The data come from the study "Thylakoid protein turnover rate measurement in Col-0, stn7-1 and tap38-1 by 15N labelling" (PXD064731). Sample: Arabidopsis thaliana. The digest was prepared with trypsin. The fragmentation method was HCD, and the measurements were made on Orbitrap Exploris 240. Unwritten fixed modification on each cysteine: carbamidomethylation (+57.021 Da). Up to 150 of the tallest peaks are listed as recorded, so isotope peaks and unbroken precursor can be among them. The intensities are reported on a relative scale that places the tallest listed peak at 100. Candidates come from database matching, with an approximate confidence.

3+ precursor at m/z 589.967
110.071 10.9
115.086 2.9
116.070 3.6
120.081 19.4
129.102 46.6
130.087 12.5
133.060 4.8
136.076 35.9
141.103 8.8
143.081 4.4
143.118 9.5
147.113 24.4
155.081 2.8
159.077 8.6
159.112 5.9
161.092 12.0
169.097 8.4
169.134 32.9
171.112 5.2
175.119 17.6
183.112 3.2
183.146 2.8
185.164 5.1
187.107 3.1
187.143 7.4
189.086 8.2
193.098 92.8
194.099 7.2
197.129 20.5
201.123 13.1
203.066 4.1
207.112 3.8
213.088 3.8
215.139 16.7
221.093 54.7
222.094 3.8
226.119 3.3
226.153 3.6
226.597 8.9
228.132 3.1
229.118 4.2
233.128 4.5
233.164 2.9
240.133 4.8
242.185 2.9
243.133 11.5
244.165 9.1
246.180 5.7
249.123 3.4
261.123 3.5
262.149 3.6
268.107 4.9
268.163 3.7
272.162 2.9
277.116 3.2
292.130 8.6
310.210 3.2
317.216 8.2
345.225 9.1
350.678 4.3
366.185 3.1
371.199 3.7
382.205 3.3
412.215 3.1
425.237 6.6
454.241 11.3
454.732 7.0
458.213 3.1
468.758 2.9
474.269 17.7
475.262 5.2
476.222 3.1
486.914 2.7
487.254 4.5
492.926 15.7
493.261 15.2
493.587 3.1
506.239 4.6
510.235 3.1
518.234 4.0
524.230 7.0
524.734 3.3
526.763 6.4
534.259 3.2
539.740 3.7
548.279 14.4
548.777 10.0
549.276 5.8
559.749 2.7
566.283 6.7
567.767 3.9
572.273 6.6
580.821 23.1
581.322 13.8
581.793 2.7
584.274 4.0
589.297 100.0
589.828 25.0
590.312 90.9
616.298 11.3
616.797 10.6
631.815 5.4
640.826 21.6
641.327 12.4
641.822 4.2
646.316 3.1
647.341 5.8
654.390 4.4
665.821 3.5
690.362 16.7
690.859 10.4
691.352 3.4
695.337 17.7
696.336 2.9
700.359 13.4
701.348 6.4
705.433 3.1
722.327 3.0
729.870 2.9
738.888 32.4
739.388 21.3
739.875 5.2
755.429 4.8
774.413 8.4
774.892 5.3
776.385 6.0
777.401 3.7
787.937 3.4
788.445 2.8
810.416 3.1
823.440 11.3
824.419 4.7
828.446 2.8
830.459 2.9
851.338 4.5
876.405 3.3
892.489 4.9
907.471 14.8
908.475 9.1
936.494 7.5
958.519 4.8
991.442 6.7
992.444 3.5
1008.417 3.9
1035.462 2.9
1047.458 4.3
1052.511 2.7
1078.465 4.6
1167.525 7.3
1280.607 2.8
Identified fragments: 147.11 [y1 +K], 246.18 [y2 +V], 317.22 [y3 +A], 159.11 [y3 2+], 654.39 [y6 +SHI], 755.43 [y7 +T], 892.49 [y8 +H], 1052.51 [y9 +C], 526.76 [y9 2+], 584.27 [y10 2+ +D], 640.83 [y11 2+ +L], 690.36 [y12 2+ +V], 738.89 [y13 2+ +P], 492.93 [y13 3+], 774.41 [y14 2+ +A], 221.09 [b2 +GY], 292.13 [b3 +A], 876.41 [b8], 129.10 [y1-H2O], 130.09 [y1-NH3], 631.82 [y11-H2O 2+], 729.87 [y13-H2O 2+], 193.10 [a2], 268.16 [internal APV], 310.21 [internal PVL], 425.24 [internal PVLD], 722.33 [internal PVLDCH], 110.07 [Imm-H], 136.08 [Imm-Y], 194.10 [a2 isotope], 222.09 [b2 isotope], 493.26 [y13 3+ isotope], 641.33 [y11 2+ isotope], 641.82 [y11 2+ 2nd isotope], 690.86 [y12 2+ isotope], 739.39 [y13 2+ isotope]
Rank 1: GYAPVLDCHTSHIAVK
Probability: 99%
Modified residues: only the fixed ones
Theoretical neutral mass: 1766.8774 Da
Matched intensity: 36%
Neutral mass: 1766.879 Da
Termini: one end was not made by the enzyme
Stretches of unproven order: G1-Y2, S11-I13